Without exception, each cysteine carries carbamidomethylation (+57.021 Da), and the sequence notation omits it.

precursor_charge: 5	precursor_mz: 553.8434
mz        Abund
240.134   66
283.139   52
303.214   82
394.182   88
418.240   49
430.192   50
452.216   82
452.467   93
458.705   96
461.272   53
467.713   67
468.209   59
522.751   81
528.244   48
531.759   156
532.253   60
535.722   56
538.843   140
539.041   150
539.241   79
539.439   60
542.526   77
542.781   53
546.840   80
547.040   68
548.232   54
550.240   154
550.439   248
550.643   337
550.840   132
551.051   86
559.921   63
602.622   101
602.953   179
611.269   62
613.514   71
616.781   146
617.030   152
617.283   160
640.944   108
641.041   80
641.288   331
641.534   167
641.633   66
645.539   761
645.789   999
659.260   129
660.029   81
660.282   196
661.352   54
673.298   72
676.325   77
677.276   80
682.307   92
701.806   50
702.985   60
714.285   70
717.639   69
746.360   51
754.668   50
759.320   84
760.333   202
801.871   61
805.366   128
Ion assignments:
mz,ion
303.214,y2+ +RK
418.240,y3+ +D
676.325,y5+ +EE
805.366,y6+ +E
531.759,y8++ +EK
682.307,y11++ +GED
746.360,y12++ +K
602.622,y15+++ +GKE
702.985,y18+++ +GED
760.333,y20+++ +GN(deam)
659.260,b7+
701.806,b14++
468.209,b14+++
394.182,y6-H2O++
522.751,y8-H2O++
673.298,y11-H2O++
801.871,y13-H2O++
550.240,parent-H2O^5
550.439,parent-NH3^5
430.192,internal EDGK
550.643,parent-NH3^5 isotope
550.840,parent-NH3^5 2nd isotope
602.953,y15+++ isotope
Candidate sequences:
1. GEDGKGN(deam)GEDGKEKGEDEKEEEDRK (prob. 90%)
Mods: deamidation on N7
Formula: C108H173N33O52
Mass error: -3.7 ppm
Bonds covered: 10 of 24
Source protein: High mobility group nucleosome-binding domain-containing protein 5 (HMGN5, P82970)
Protein positions: 179-203

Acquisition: The sample analysed here came from Homo sapiens. The sample: material: peripheral blood mononuclear cell nuclear extract; treatment: none (nuclear proteome); extract: nuclear extract, FASP digest; method: label-free, SAX fractionation; fraction: SAX pH 3. Digest: trypsin. Note that fragmentation was by HCD.